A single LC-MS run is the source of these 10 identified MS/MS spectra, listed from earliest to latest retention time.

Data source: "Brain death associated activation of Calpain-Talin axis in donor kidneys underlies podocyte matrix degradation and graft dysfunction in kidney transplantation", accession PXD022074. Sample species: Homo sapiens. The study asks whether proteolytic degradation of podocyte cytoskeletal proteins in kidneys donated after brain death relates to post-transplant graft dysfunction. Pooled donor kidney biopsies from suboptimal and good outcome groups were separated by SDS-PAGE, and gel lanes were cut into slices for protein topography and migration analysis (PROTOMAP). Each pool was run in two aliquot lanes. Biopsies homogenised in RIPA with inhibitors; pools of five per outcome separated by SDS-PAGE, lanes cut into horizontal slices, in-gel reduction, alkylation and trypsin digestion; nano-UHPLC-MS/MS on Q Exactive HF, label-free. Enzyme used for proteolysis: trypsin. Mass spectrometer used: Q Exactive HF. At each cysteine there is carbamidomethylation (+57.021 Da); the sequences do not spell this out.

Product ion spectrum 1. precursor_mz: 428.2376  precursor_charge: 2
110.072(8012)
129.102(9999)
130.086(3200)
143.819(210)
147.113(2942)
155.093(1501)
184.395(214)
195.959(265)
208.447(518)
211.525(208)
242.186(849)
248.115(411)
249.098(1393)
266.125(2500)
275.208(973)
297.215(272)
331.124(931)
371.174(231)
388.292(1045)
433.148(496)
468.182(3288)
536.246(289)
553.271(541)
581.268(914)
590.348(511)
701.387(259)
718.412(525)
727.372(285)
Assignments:
- y1, 147.113
- y2, 275.208
- y3, 388.292
- y5, 590.348
- y6, 718.412
- b2, 266.125
- b4, 468.182
- b5, 581.268
- y1-H2O, 129.102
- y1-NH3, 130.086
- y6-NH3, 701.387
- b2-H2O, 248.115
- b2-NH3, 249.098
- a5, 553.271
- internal LK, 242.186
- internal QSD, 331.124
- H immonium, 110.072
Plausible peptides:
1) HQSDLKK [0.99]
Modified residues: none

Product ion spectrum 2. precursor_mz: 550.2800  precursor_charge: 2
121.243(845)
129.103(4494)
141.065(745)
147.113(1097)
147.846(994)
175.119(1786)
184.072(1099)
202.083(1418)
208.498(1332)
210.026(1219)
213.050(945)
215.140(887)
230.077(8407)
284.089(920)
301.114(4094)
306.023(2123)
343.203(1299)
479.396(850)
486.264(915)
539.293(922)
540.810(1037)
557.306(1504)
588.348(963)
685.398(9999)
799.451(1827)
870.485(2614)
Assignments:
- y1, 147.113
- y5, 588.348
- y6, 685.398
- y6++, 343.203
- y7, 799.451
- y8, 870.485
- b2, 230.077
- b3, 301.114
- y1-H2O, 129.103
- b2-NH3, 213.050
- b3-NH3, 284.089
- a2, 202.083
- internal PGIRD, 539.293
Plausible peptides:
1) NDANPGIRDK [0.99]
Modified residues: none

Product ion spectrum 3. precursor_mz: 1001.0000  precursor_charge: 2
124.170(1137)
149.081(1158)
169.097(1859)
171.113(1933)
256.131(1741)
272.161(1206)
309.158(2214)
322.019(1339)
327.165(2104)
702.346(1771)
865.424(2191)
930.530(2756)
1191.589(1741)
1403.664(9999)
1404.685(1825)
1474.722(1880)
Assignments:
- y9, 930.530
- y13++, 702.346
- y14, 1474.722
- y17++, 865.424
- b2, 171.113
- b3, 272.161
- internal PA, 169.097
- internal PAS, 256.131
- internal PASA, 327.165
Plausible peptides:
1) AVTPASAPDCTPVNSATTLK [0.90]
Modified residues: only the fixed ones

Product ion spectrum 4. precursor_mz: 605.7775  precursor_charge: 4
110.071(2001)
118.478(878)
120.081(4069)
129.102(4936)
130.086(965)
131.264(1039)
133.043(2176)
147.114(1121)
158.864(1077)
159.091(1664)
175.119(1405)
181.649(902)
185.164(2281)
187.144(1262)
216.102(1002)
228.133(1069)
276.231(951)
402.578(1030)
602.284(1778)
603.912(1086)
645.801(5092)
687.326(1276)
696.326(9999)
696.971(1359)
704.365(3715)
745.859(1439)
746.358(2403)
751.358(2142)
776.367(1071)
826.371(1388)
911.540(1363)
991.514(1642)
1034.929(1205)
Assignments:
- y1, 175.119
- y9++, 602.284
- y10++, 645.801
- y11++, 696.326
- y12++, 745.859
- y6-NH3, 776.367
- y11-H2O++, 687.326
- H immonium, 110.071
- C(cam) immonium, 133.043
- W immonium, 159.091
- y12++ 13C, 746.358
Plausible peptides:
1) M[+15.9949]SPHSLTCVTSSHWDRPYSR [0.90]
Modified residues: oxidation on M1

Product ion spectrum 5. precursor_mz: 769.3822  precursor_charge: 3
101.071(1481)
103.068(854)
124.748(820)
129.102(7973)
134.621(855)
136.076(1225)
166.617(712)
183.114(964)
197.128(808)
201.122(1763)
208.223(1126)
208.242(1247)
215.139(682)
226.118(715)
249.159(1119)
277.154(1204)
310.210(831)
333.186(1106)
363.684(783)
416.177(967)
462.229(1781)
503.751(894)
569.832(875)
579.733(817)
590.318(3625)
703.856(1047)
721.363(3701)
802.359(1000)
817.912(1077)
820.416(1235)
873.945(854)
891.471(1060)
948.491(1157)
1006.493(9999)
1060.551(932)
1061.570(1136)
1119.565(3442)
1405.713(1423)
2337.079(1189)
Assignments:
- y3, 333.186
- y4, 462.229
- y5, 590.318
- y6, 721.363
- y9, 1006.493
- y9++, 503.751
- y10, 1119.565
- y13, 1405.713
- y16++, 873.945
- b4, 416.177
- b8, 802.359
- internal SL-H2O, 183.114
- internal SL, 201.122
- Q immonium, 101.071
Plausible peptides:
1) GDKDGSLEVTGQLGEVMKESAR [0.90]
Modified residues: none

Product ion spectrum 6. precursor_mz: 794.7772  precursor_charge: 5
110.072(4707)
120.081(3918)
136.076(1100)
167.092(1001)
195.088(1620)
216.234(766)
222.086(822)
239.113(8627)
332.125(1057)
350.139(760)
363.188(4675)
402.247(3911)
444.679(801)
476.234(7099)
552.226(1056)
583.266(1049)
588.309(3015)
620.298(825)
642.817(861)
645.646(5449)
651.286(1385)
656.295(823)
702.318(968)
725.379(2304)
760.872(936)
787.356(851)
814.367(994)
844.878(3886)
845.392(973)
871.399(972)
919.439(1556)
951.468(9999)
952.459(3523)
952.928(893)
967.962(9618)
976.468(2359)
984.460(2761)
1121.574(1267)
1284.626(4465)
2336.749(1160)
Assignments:
- y3, 402.247
- y5, 588.309
- y6, 725.379
- y6++, 363.188
- y8, 951.468
- y8++, 476.234
- y10, 1121.574
- y11, 1284.626
- y11++, 642.817
- y13++, 760.872
- y16++, 919.439
- y17++, 967.962
- y17+++, 645.646
- b2, 239.113
- b6, 656.295
- b13++, 702.318
- b15++, 787.356
- b16++, 844.878
- b18-H2O++, 952.928
- internal PM[+15.9949]S, 332.125
- internal PGMEH, 552.226
- internal PGMEHV, 651.286
- H immonium, 110.072
- F immonium, 120.081
- Y immonium, 136.076
Plausible peptides:
1) THSDSKPYGPM[+15.9949]SVGLDFSLPGMEHVYGIPEHADNLR [0.90]
Modified residues: oxidation on M11

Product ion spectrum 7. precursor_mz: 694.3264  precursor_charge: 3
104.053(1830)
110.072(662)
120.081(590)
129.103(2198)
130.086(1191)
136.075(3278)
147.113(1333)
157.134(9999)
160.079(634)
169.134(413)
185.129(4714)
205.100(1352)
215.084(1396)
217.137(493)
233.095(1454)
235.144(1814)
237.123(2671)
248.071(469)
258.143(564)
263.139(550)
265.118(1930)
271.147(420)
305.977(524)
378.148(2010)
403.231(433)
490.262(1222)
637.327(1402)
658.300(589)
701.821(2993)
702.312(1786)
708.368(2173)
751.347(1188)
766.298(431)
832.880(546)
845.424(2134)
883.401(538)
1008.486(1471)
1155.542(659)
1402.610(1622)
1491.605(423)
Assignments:
- y1, 147.113
- y4, 403.231
- y10, 1155.542
- y11++, 658.300
- y12, 1402.610
- y12++, 701.821
- y13++, 751.347
- y14++, 832.880
- y15++, 883.401
- b2, 185.129
- y1-H2O, 129.103
- y1-NH3, 130.086
- y2-NH3, 258.143
- a2, 157.134
- internal MT-CO, 205.100
- internal MT-H2O, 215.084
- internal MT, 233.095
- internal YV-CO, 235.144
- internal TY-CO, 237.123
- internal SC, 248.071
- internal YV, 263.139
- internal TY, 265.118
- M immonium, 104.053
- H immonium, 110.072
- F immonium, 120.081
- Y immonium, 136.075
Plausible peptides:
1) AIMTYVSCYYHAFAGAQK [0.99]
Modified residues: only the fixed ones

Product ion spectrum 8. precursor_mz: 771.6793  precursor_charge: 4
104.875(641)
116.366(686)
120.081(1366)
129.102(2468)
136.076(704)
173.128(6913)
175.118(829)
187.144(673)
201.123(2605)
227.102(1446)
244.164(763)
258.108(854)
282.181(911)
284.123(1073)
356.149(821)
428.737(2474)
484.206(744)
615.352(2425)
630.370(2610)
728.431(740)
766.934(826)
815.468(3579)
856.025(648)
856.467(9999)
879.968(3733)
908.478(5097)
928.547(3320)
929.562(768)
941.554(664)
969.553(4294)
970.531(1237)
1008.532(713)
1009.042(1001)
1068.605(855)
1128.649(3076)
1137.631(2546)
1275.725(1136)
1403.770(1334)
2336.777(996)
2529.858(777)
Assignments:
- y2, 244.164
- y6, 615.352
- y7, 728.431
- y8, 815.468
- y9, 928.547
- y11, 1128.649
- y12, 1275.725
- y13, 1403.770
- y14++, 766.934
- y16++, 879.968
- y17++, 908.478
- y19++, 1008.532
- b6, 630.370
- b8, 856.467
- b8++, 428.737
- b9, 969.553
- b10, 1068.605
- y1-H2O, 129.102
- b11-H2O, 1137.631
- a9, 941.554
- internal SL-CO, 173.128
- internal SL, 201.123
- internal PE, 227.102
- internal EQ, 258.108
- internal GPE, 284.123
- F immonium, 120.081
- y19++ 13C, 1009.042
Plausible peptides:
1) ARVVFGPELVSLGPEEQFTVLSLSAGRPK [0.90]
Modified residues: none

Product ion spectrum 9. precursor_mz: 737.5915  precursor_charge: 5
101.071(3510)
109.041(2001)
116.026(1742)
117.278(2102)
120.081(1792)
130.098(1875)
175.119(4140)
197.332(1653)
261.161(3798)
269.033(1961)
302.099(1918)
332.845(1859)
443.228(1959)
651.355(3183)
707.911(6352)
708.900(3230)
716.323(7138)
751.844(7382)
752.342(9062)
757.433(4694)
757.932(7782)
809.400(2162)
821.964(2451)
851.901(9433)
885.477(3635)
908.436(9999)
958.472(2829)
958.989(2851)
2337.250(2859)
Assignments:
- y1, 175.119
- y7++, 443.228
- y12++, 716.323
- y13++, 751.844
- y15++, 851.901
- y16++, 908.436
- b2, 261.161
- b11++, 651.355
- b12++, 707.911
- b13++, 757.433
- b15++, 885.477
- Q immonium, 101.071
- F immonium, 120.081
- y13++ 13C, 752.342
- b13++ 13C, 757.932
Plausible peptides:
1) LFLKKPSETQELVQQVLSLATQDSDNPDLRDR [0.90]
Modified residues: none

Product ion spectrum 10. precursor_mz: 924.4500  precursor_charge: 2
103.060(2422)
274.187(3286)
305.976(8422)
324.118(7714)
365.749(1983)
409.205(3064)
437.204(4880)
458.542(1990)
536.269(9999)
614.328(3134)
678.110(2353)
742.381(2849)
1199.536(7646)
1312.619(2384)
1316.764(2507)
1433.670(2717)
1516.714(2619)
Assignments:
- y2, 274.187
- y5, 614.328
- y7, 742.381
- y10, 1199.536
- y11, 1312.619
- b3, 324.118
- b4, 437.204
- b5, 536.269
- a4, 409.205
Plausible peptides:
1) [-17.0265]-QDPLVLYMYGAPQDVR [0.90]
Modified residues: cyclisation to pyroglutamate on the N-terminus